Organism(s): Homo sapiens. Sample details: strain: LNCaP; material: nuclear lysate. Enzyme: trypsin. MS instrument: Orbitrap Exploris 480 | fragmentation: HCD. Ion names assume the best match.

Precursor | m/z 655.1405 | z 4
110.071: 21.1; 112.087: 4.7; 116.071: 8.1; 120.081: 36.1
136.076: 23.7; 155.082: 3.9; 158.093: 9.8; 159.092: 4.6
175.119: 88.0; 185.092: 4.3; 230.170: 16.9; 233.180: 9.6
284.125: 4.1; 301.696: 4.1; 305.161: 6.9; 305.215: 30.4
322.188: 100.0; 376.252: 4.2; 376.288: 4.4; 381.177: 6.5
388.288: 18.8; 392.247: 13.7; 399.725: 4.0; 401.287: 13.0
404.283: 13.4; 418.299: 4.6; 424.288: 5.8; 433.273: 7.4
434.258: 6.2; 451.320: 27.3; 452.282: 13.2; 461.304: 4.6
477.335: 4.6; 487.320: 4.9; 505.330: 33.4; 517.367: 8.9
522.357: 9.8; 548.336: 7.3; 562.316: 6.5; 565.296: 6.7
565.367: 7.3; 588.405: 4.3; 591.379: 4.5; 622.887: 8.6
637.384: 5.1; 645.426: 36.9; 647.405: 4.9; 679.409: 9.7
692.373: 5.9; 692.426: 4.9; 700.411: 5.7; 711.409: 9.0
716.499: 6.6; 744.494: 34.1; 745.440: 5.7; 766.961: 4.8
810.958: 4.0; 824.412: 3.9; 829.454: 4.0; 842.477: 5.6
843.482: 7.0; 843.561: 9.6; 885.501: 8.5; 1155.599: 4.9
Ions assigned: 451.320 y1, 522.357 y2, 637.384 y3, 404.283 b1, 517.367 b2, 588.405 b3, 645.426 b4, 744.494 b5, 843.561 b6, 505.330 y2-NH3, 376.288 a1, 716.499 a5, 647.405 int. DVK(+304.21), 305.215 cleaved tag
Leading candidate: (+304.21)-VLAGVVMTTGTDVK(+304.21)DAK(+304.21)
Probability correct: 99%
Mods: a TMTpro tag on the N-terminus, a TMTpro tag on K14 and a TMTpro tag on K17
Mass error: -0.5 ppm
Taxon: Homo sapiens
Order not shown by the fragments: M7-K14